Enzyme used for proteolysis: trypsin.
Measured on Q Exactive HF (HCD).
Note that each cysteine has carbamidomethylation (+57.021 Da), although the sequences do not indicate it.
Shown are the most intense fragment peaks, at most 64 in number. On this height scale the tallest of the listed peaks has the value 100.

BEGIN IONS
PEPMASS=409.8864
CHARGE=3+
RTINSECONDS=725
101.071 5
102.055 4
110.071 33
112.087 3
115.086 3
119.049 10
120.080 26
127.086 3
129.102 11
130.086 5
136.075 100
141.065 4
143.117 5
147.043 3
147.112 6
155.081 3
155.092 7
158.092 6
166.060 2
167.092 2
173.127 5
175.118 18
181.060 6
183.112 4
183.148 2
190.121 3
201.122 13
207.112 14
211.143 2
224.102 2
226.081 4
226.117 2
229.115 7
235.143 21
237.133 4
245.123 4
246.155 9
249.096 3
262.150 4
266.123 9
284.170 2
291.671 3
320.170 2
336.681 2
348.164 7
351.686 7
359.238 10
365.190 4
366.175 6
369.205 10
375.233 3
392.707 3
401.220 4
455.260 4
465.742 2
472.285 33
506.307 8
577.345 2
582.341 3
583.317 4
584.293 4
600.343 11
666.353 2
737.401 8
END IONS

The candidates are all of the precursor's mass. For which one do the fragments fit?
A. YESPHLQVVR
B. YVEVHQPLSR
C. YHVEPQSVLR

Best fit: B
Counting the matched b and y ions gives 1 for A, 7 for B and 1 for C.

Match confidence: near certain
Marked peaks: 101.071 immonium Q, 102.055 immonium E, 110.071 immonium H, 112.087 immonium R-NH3, 136.075 immonium Y, 158.092 y1-NH3, 173.127 int(LS-CO), 175.118 y1, 183.112 int(LS-H2O), 183.148 int(PL-CO), 201.122 int(LS), 211.143 int(PL), 226.117 int(QP), 235.143 a2, 237.133 int(VH), 245.123 y2-NH3, 262.150 y2, 266.123 int(HQ), 291.671 y5-H2O(2+), 348.164 int(EVH-H2O), 365.190 int(VHQ), 366.175 int(EVH), 369.205 y6(2+), 375.233 y3, 455.260 y4-NH3, 472.285 y4, 583.317 y5-NH3, 600.343 y5, 737.401 y6